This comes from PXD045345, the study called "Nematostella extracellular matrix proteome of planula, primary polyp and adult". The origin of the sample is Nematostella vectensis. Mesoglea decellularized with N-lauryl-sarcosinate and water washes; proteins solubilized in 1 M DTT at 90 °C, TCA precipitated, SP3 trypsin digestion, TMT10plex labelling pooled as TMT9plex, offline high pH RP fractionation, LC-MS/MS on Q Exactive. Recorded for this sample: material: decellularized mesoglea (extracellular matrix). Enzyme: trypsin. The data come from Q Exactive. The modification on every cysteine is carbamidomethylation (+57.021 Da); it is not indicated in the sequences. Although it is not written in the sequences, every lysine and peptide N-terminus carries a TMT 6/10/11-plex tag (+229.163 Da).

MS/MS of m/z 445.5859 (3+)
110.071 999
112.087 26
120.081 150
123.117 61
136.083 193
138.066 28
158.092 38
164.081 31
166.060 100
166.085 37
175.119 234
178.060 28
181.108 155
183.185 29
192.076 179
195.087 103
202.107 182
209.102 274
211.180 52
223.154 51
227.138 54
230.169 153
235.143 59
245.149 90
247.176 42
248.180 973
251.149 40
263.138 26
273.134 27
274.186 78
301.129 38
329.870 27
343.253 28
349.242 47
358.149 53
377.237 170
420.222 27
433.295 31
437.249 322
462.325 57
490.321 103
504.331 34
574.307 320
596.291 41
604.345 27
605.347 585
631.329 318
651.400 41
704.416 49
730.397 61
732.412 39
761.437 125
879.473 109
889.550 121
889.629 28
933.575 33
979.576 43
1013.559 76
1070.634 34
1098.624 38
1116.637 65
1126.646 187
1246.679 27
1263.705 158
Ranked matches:
  FIDVGHYVR | 99%
Chemical formula: C60[13C]4H96N15[15N]O15; Theoretical neutral mass: 1333.7346 Da; Error: +1.0 ppm; Measured neutral mass: 1333.736 Da; Order not fixed by the main ion series: none
Assigned peaks: 110.071 = imm(H) | 605.347 = b3 | 437.249 = y3 | 574.307 = y4 | 631.329 = y5 | 175.119 = y1 | 377.237 = b1 | 230.169 = cleaved tag | 120.081 = imm(F) | 761.437 = b5 | 195.087 = int. GH | 490.321 = b2 | 274.186 = y2 | 730.397 = y6 | 235.143 = int. YV-CO | 462.325 = a2 | 358.149 = int. GHY | 704.416 = b4 | 349.242 = a1 | 158.092 = y1-NH3 | 301.129 = int. HY | 420.222 = y3-NH3 | 273.134 = int. HY-CO | 263.138 = int. YV | 112.087 = imm(R-NH3)